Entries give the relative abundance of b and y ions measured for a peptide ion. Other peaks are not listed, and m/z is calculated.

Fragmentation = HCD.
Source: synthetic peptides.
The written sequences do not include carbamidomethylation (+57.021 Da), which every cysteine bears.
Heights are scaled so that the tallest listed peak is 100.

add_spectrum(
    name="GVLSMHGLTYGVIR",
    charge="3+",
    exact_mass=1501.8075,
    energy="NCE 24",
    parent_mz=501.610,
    mzs=[157.097, 175.119, 222.650, 270.181, 288.203, 304.182, 354.706, 357.213, 387.271, 398.213, 444.293, 448.737, 508.288, 530.268, 573.808, 607.356, 608.313, 617.324, 625.313, 664.855, 673.866, 682.334, 708.404, 795.418, 821.488, 878.509, 896.466, 1015.568, 1059.529, 1116.551],
    intensities=[11, 1, 1, 2, 2, 3, 1, 1, 1, 1, 11, 1, 11, 1, 5, 7, 2, 28, 1, 9, 100, 1, 5, 2, 1, 6, 2, 1, 1, 1],
    label=["b2", "y1", "y4++", "b3", "y2", "y5++", "y6++", "b4", "y3", "b8++", "y4", "b9++", "y9++", "b10++", "y10++", "y5", "b12++", "y11++", "b6", "b13++", "y12++", "b7", "y6", "b8", "y7", "y8", "b9", "y9", "b10", "b11"]
)

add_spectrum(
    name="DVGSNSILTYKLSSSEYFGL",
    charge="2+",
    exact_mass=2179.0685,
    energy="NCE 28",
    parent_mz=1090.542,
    mzs=[132.102, 189.123, 215.103, 272.124, 336.192, 359.156, 473.199, 499.255, 560.231, 628.298, 673.315, 715.330, 733.380, 754.388, 786.399, 802.362, 841.418, 887.447, 922.949, 996.483, 1002.478, 1050.510, 1130.573, 1291.689, 1293.636, 1378.721, 1394.684, 1507.768],
    intensities=[9, 24, 31, 24, 100, 16, 21, 45, 47, 24, 66, 13, 9, 9, 36, 15, 38, 31, 28, 14, 15, 23, 47, 21, 33, 19, 45, 29],
    label=["y1", "y2", "b2", "b3", "y3", "b4", "b5", "y4", "b6", "y5", "b7", "y6", "b14++", "y13++", "b8", "y7", "b16++", "b9", "b17++", "b18++", "y9", "b10", "y10", "b12", "y11", "b13", "y12", "y13"]
)

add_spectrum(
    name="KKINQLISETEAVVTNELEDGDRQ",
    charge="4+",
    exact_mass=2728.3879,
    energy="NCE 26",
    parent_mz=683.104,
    mzs=[129.102, 147.076, 295.630, 303.178, 416.693, 418.204, 419.779, 475.226, 552.317, 588.760, 590.253, 633.346, 642.862, 678.380, 719.295, 727.914, 771.404, 777.448, 827.972, 832.380, 838.551, 884.994, 949.515, 961.422, 1006.057, 1176.513],
    intensities=[29, 78, 4, 14, 9, 5, 5, 37, 9, 5, 72, 13, 13, 43, 100, 53, 5, 45, 27, 29, 6, 27, 71, 7, 9, 7],
    label=["b2++", "y1", "y5++", "y2", "y7++", "y3", "b7++", "y4", "b15+++", "y10++", "y5", "b17+++", "b11++", "b12++", "y6", "b13++", "b21+++", "b14++", "b15++", "y7", "b7", "b16++", "b17++", "y8", "b18++", "y10"]
)

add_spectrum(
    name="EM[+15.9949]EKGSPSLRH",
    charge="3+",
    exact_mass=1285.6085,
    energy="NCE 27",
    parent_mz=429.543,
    mzs=[156.077, 213.135, 277.085, 305.177, 312.178, 339.642, 348.693, 377.204, 425.262, 441.251, 505.773, 512.294, 566.277, 579.290, 609.347, 678.276, 753.400],
    intensities=[27, 5, 4, 100, 12, 3, 6, 6, 37, 10, 21, 62, 7, 9, 45, 10, 10],
    label=["y1", "y3++", "b2", "y5++", "y2", "b6++", "y6++", "y7++", "y3", "y8++", "y9++", "y4", "b10++", "y10++", "y5", "b6", "y7"]
)

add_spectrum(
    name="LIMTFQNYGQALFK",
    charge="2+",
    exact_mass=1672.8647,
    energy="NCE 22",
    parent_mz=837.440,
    mzs=[147.113, 227.175, 294.181, 358.216, 407.265, 459.264, 478.302, 534.777, 606.332, 608.311, 658.835, 663.382, 724.356, 734.391, 780.898, 826.446, 848.433, 940.489, 1011.497, 1068.547, 1196.577, 1215.616, 1267.614, 1316.663, 1380.698, 1447.704, 1527.766],
    intensities=[13, 52, 36, 17, 16, 23, 17, 3, 15, 10, 15, 37, 100, 16, 10, 26, 8, 50, 9, 60, 6, 45, 9, 42, 9, 25, 4],
    label=["y1", "b2", "y2", "b3", "y3", "b4", "y4", "y9++", "b5", "y10++", "y11++", "y6", "y12++", "b6", "y13++", "y7", "b7", "y8", "b8", "y9", "b10", "y10", "b11", "y11", "b12", "y12", "b13"]
)

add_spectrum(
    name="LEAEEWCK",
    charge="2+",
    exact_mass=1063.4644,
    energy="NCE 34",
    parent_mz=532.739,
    mzs=[147.113, 243.134, 307.143, 493.223, 622.265, 822.345, 951.388],
    intensities=[95, 64, 45, 19, 31, 100, 40],
    label=["y1", "b2", "y2", "y3", "y4", "y6", "y7"]
)

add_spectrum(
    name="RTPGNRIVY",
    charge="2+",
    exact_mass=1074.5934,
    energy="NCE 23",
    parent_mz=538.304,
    mzs=[182.081, 258.156, 281.150, 341.691, 398.233, 447.767, 460.253, 919.500],
    intensities=[12, 15, 9, 26, 3, 100, 2, 15],
    label=["y1", "b2", "y2", "b6++", "b7++", "b8++", "y8++", "y8"]
)

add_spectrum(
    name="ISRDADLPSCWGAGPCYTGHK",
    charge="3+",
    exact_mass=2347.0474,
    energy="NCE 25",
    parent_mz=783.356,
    mzs=[147.113, 284.172, 341.193, 431.697, 434.730, 442.241, 460.208, 495.727, 524.237, 543.289, 558.261, 605.304, 617.277, 651.301, 658.315, 679.812, 697.292, 715.330, 743.841, 765.335, 771.400, 789.335, 845.877, 862.388, 919.409, 955.484, 990.446, 1047.468, 1101.478, 1115.515, 1233.547, 1301.594, 1358.616, 1393.578, 1429.653, 1480.610, 1486.674],
    intensities=[14, 3, 9, 23, 10, 12, 52, 22, 31, 3, 11, 11, 31, 8, 39, 31, 15, 15, 13, 12, 100, 38, 15, 50, 84, 23, 36, 82, 6, 46, 26, 9, 7, 5, 12, 5, 7],
    label=["y1", "y2", "y3", "y7++", "b8++", "y4", "y8++", "y9++", "y10++", "b5", "b10++", "y5", "y11++", "b11++", "b6", "b12++", "y12++", "b13++", "b14++", "y6", "b7", "y14++", "y15++", "y7", "y8", "b9", "y9", "y10", "b20++", "b10", "y11", "b11", "b12", "y12", "b13", "y13", "b14"]
)

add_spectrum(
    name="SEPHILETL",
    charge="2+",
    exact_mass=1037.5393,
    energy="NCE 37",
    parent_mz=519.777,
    mzs=[132.102, 217.082, 233.150, 282.642, 314.135, 451.194, 564.278, 677.362, 806.404, 822.472, 907.452],
    intensities=[100, 35, 69, 2, 5, 92, 59, 26, 21, 7, 5],
    label=["y1", "b2", "y2", "b5++", "b3", "b4", "b5", "b6", "b7", "y7", "b8"]
)

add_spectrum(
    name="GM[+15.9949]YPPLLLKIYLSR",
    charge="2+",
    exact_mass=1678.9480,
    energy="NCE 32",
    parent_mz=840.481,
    mzs=[175.119, 205.064, 262.151, 368.127, 538.298, 608.395, 651.382, 656.921, 738.453, 779.477, 892.561, 1005.646, 1118.730, 1215.782, 1312.835, 1475.898],
    intensities=[4, 26, 2, 6, 4, 11, 4, 100, 7, 11, 12, 12, 3, 31, 34, 3],
    label=["y1", "b2", "y2", "b3", "y4", "y10++", "y5", "y11++", "y12++", "y6", "y7", "y8", "y9", "y10", "y11", "y12"]
)